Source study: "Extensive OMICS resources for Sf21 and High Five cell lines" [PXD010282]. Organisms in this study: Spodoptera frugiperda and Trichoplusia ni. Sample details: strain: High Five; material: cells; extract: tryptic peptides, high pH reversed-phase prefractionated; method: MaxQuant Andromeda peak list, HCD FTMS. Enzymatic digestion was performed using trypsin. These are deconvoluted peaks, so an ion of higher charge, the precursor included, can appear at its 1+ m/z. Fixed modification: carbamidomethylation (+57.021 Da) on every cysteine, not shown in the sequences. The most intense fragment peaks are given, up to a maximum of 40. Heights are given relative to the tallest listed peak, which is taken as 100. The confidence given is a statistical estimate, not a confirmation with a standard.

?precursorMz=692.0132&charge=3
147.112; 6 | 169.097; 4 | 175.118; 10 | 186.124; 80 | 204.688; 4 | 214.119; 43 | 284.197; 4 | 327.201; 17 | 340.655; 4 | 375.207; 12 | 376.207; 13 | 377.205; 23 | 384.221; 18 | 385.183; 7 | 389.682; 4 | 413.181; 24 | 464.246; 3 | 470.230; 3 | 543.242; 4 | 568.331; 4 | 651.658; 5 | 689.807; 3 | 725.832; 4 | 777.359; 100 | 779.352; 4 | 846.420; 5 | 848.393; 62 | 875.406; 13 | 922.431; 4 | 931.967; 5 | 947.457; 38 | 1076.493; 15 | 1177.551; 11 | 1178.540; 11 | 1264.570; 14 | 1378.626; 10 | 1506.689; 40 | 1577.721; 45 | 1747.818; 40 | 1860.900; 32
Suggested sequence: NVLGLAGANSTEVAPHCAHR [99%]
Modifications: only the fixed ones; Theoretical neutral mass: 2073.0174 Da; Mass error: +0.2 ppm; Matched intensity: 80%; Species: Trichoplusia ni
Fragment assignments:
ion	m/z
y1 +R	175.118
y4 +CAH	543.242
y5(2+) +H	340.655
y6 +P	777.359
y7 +A	848.393
y8 +V	947.457
y9 +E	1076.493
y10 +T	1177.551
y11 +S	1264.570
y12 +N	1378.626
y12(2+)	689.807
y14 +GA	1506.689
y15 +A	1577.721
y17 +GL	1747.818
y18 +L	1860.900
b2 +NV	214.119
b3 +L	327.201
b4 +G	384.221
b17(2+)	846.420
y18-17(2+)	922.431
a2	186.124
int. AP	169.097
int. LGL	284.197